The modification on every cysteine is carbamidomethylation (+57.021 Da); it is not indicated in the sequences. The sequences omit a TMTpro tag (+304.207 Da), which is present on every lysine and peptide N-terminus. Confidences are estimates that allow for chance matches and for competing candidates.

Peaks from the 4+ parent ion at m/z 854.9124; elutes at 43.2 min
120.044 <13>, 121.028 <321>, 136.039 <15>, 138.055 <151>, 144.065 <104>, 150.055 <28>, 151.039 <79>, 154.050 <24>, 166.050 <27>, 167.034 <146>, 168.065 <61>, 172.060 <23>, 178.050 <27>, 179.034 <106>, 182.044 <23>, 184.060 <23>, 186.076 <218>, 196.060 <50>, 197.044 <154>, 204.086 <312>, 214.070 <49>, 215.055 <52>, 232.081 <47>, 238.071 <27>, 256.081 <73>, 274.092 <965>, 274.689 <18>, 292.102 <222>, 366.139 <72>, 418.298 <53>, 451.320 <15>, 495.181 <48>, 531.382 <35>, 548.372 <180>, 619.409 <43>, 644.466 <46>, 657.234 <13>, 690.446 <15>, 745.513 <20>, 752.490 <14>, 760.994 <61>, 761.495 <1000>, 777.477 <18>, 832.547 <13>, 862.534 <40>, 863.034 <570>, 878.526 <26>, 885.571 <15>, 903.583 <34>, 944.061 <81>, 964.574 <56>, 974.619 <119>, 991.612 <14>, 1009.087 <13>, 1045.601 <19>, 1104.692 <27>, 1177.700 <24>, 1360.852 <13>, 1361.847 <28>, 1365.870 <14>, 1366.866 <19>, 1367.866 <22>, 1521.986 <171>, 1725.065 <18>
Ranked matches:
* ILLTSAAPK plus O-linked sugar of composition HexNAc2Hex2NeuAc4 (+1894.646 Da), site not determined	90%
Measured neutral mass: 3415.620 Da
Annotated peaks:
- 138.055: oxonium HexNAc fragment
- 144.065: oxonium HexNAc fragment
- 168.065: oxonium HexNAc-2H2O
- 186.076: oxonium HexNAc-H2O
- 204.086: oxonium HexNAc
- 274.092: oxonium NeuAc-H2O
- 274.689: y2++
- 292.102: oxonium NeuAc
- 366.139: oxonium HexHexNAc
- 418.298: b1
- 451.320: y1
- 531.382: b2
- 548.372: y2
- 619.409: y3
- 644.466: b3
- 657.234: oxonium HexHexNAcNeuAc
- 690.446: y4
- 745.513: b4
- 761.495: Y0++
- 777.477: y5
- 832.547: b5
- 863.034: Y1++
- 878.526: y6
- 885.571: b6-H2O
- 903.583: b6
- 974.619: b7
- 991.612: y7
- 1104.692: y8
- 1521.986: Y0
- 1725.065: Y1

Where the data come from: Taxon: Homo sapiens. Digestion was done with trypsin. Instrument: Orbitrap Ascend; fragmentation: HCD.